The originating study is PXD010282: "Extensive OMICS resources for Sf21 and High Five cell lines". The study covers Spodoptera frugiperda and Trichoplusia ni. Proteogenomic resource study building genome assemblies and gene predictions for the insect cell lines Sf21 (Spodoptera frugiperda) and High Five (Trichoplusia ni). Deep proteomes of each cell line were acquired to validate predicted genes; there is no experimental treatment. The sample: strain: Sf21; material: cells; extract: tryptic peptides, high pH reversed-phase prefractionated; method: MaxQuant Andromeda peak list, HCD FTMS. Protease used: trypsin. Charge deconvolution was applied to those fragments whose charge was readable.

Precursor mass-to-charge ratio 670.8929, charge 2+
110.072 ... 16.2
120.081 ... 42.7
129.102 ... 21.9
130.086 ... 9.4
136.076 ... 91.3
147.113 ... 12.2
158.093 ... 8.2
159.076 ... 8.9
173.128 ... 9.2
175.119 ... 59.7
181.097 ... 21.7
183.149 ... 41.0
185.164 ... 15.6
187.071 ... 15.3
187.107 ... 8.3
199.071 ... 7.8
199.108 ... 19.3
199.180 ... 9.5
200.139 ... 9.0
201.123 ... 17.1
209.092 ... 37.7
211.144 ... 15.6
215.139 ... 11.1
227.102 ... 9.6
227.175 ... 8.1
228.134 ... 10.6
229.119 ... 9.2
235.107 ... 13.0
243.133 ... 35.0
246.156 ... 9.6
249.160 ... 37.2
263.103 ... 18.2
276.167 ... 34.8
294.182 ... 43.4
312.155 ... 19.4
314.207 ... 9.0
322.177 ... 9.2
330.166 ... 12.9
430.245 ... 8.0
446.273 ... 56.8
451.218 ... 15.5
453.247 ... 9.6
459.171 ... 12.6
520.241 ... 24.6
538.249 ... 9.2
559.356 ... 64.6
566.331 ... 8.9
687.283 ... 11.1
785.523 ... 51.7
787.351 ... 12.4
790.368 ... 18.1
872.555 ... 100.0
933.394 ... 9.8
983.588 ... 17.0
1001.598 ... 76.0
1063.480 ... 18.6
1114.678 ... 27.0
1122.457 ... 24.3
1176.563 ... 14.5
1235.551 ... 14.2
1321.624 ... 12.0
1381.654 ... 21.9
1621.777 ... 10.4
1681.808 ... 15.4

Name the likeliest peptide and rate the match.
EPIESLLISLAR
Match probability: 99%

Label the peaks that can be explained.
| m/z | ion |
|---|---|
| 872.555 | y8 |
| 1001.598 | y9 |
| 559.356 | y5 |
| 175.119 | y1 |
| 446.273 | y4 |
| 785.523 | y7 |
| 209.092 | b2-H2O |
| 1114.678 | y10 |
| 312.155 | internal IES-H2O |
| 199.108 | a2 |
| 983.588 | y9-H2O |
| 451.218 | b4-H2O |
| 330.166 | internal IES |
| 246.156 | y2 |
| 227.102 | b2 |
| 322.177 | b3-H2O |
| 538.249 | b5-H2O |
| 314.207 | internal SLL |
| 158.093 | y1-NH3 |

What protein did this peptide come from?
Huntingtin (LOC118270753, A0A9R0DVC5, Spodoptera frugiperda), residues 2424 to 2435 (not unique: other genes encoding it, 1).

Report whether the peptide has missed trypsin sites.
No site was missed.

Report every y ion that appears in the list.
y1, y2, y4, y5, y7, y8, y9 and y10.